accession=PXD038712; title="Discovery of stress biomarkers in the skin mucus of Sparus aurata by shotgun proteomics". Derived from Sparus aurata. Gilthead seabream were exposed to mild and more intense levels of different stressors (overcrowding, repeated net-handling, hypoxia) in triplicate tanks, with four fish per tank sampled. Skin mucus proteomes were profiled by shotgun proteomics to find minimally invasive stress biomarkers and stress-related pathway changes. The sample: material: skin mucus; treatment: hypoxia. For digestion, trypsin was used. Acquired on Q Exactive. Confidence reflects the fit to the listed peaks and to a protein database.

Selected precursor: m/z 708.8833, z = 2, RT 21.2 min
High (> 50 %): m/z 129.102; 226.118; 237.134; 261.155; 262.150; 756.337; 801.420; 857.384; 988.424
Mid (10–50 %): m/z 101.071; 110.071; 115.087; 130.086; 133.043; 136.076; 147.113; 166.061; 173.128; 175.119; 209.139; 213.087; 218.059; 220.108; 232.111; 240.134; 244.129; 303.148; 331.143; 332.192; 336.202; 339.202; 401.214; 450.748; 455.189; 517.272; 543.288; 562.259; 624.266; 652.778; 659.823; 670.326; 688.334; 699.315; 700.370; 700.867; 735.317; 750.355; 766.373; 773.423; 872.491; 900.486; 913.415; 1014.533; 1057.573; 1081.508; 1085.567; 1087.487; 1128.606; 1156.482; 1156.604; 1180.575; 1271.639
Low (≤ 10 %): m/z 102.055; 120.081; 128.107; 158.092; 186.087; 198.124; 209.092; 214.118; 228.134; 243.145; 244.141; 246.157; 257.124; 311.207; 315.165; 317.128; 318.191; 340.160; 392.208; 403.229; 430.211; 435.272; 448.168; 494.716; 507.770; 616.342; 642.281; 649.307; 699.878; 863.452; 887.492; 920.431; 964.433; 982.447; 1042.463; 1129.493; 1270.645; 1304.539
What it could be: {"SRANTASLVNAANK": 0.99}
PTMs: none
Formula: C57H101N21O21
Calculated mass: 1415.7481 Da
Error: +2.8 ppm
Explained intensity: 36%
Backbone bonds with an ion: 9 of 13
Source protein: Thyroxine-binding globulin (LOC115581111, A0A671VZP5)
Location: 37-50
Neutral mass: 1415.752 Da
Peak annotations:
y1: 147.11
y2: 261.16
y3: 332.19
y4: 403.23
y5: 517.27
y6: 616.34
y9: 887.49
b2: 244.14
b7: 688.33
b8: 801.42
b8++: 401.21
b9: 900.49
b9++: 450.75
b10: 1014.53
b10++: 507.77
b11: 1085.57
b11++: 543.29
b12: 1156.60
b13: 1270.65
y1-H2O: 129.10
y1-NH3: 130.09
y2-H2O: 243.15
y2-NH3: 244.13
y3-NH3: 315.17
b7-H2O: 670.33
b8-H2O++: 392.21
a8: 773.42
a9: 872.49
a11: 1057.57
a12: 1128.61
p-H2O++: 699.88
p-NH3++: 700.37
internal NAA: 257.12
p-NH3++ isotope: 700.87